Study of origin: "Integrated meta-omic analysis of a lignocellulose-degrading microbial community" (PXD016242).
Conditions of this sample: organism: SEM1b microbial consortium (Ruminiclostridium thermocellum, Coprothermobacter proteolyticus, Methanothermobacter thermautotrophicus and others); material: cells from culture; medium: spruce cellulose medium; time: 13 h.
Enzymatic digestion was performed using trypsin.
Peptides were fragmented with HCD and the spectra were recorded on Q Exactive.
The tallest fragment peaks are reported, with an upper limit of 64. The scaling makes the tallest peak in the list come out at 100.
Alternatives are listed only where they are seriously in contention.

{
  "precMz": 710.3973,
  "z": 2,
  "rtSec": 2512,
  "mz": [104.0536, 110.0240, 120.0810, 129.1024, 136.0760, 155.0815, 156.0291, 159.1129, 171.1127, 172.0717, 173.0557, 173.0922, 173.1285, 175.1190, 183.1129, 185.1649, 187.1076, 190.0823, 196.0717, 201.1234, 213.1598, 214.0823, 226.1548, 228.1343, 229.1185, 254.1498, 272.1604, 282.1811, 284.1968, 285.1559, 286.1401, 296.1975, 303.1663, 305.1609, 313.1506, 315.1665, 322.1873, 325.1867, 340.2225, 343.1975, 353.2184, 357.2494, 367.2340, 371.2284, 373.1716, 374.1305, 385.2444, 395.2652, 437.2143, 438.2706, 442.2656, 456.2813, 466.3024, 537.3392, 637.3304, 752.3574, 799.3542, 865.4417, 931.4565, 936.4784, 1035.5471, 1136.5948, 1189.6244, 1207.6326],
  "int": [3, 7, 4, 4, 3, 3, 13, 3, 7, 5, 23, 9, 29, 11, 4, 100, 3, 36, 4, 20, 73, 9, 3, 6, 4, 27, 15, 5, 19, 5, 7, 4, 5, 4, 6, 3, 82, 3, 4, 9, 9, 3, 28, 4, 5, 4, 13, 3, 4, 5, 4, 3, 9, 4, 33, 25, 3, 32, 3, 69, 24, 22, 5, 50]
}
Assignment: IVATVALDSLDFR (prob. 99%)
Monoisotopic mass: 1418.7769 Da
Precursor error: +2.2 ppm
Bond coverage: 10 of 12
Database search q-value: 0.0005
Source protein: Thioesterase superfamily protein (Cthe_2687, A3DIV7)
Protein positions: 63-75
Taxon: Acetivibrio thermocellus
Neutral mass: 1418.780 Da
Residues the ladder does not order: I1-V2, S9-L10
Assignments: F immonium (120.08); internal-AT-18 (155.08); internal-VA (171.11); internal-AT (173.09); internal-TV-28 (173.13); y1 (175.12); internal-TV-18 (183.11); a2 (185.16); internal-TV (201.12); b2 (213.16); internal-LD (229.12); internal-VAT-18 (254.15); internal-VAT (272.16); b3 (284.20); y2-17 (305.16); y2 (322.19); internal-ATVA (343.20); a4 (357.25); b4-18 (367.23); internal-VATV (371.23); b4 (385.24); y3 (437.21); b5-18 (466.30); b6-18 (537.34); y5 (637.33); y6 (752.36); y7 (865.44); y8 (936.48); y9 (1035.55); y10 (1136.59); y11-18 (1189.62); y11 (1207.63)